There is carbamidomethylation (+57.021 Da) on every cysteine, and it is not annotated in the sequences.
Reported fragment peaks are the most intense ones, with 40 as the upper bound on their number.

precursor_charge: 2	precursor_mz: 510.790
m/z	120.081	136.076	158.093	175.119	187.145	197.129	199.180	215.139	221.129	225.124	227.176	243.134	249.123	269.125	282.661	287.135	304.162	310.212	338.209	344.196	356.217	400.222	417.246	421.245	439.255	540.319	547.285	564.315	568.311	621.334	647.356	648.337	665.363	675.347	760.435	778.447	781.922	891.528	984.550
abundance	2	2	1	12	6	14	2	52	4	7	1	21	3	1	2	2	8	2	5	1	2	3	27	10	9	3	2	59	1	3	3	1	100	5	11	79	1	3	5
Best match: ELLTFLER [99%]
Elemental formula: C47H77N11O14
Share of listed intensity explained: 88%
Residues the ladder does not order: none
Fragment assignments: imm. F (120.081), y1-NH3 (158.093), y1 (175.119), internal LL-CO (199.180), a2 (215.139), internal TF-CO (221.129), b2-H2O (225.124), internal LL (227.176), b2 (243.134), internal TF (249.123), y4 2+ (282.661), y2-NH3 (287.135), y2 (304.162), b3-H2O (338.209), b3 (356.217), y3-NH3 (400.222), y3 (417.246), b4-H2O (439.255), y4-NH3 (547.285), y4 (564.315), y5-H2O (647.356), y5-NH3 (648.337), y5 (665.363), y6-H2O (760.435), y6 (778.447), y7 (891.528)

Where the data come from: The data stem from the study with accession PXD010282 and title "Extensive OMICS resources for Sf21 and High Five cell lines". Species in the dataset: Spodoptera frugiperda and Trichoplusia ni. Conditions of this sample: strain: High Five; material: cells; extract: tryptic peptides, high pH reversed-phase prefractionated; method: MaxQuant Andromeda peak list, HCD FTMS. Digested with trypsin. Multiply charged fragments may be listed at their singly charged m/z, since the data were charge-deconvoluted.